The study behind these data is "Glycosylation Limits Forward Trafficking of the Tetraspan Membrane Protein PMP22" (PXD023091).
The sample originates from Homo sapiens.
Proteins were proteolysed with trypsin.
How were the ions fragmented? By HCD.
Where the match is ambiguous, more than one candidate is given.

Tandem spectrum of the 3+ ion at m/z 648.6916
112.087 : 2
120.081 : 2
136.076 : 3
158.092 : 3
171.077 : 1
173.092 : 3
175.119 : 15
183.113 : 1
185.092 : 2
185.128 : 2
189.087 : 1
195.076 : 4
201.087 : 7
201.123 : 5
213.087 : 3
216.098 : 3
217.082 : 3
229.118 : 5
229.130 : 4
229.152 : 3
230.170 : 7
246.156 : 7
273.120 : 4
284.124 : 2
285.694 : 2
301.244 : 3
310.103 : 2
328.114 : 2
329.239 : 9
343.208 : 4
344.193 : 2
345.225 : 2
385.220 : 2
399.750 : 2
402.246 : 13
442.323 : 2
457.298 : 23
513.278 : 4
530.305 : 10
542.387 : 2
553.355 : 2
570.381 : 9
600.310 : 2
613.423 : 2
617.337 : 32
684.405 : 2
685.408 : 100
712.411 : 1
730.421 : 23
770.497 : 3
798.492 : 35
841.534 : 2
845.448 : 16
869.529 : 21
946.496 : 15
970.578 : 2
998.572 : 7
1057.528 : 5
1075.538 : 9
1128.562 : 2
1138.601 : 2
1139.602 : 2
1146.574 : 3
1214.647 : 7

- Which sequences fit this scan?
  (tmt)-VQLDLAETDLSQGVAR (confidence 99%)

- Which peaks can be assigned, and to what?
  112.087 R-NH3 immonium, 158.092 y1-NH3, 173.092 int(AE-CO), 175.119 y1, 183.113 int(LS-H2O), 185.128 int(LA), 189.087 int(TD-CO), 201.087 int(AE), 201.123 int(LS), 216.098 int(SQ), 217.082 int(TD), 229.118 int(LD), 229.130 y2-NH3, 230.170 intact tag, 246.156 y2, 273.120 int(SQG), 301.244 a1, 329.239 b1, 345.225 y3, 385.220 y4-NH3, 402.246 y4, 457.298 b2, 513.278 y5-NH3, 530.305 y5, 542.387 a3, 553.355 b3-NH3, 570.381 b3, 600.310 y6-NH3, 617.337 y6, 685.408 b4, 712.411 y7-H2O, 730.421 y7, 770.497 a5, 798.492 b5, 841.534 a6, 845.448 y8, 869.529 b6, 946.496 y9, 970.578 a7, 998.572 b7, 1057.528 y10-H2O, 1075.538 y10, 1128.562 y11-H2O, 1146.574 y11, 1214.647 b9

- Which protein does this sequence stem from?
  Extended synaptotagmin-1 (ESYT1, Q9BSJ8), residues 1076 to 1091.

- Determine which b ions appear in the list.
  b1, b2, b3, b4, b5, b6, b7 and b9.

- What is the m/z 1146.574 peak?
  The peak at m/z 1146.574 comes from y11, that is, the last 11 residues (AETDLSQGVAR), charge 1+.

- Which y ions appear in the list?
  y1, y2, y3, y4, y5, y6, y7, y8, y9, y10 and y11.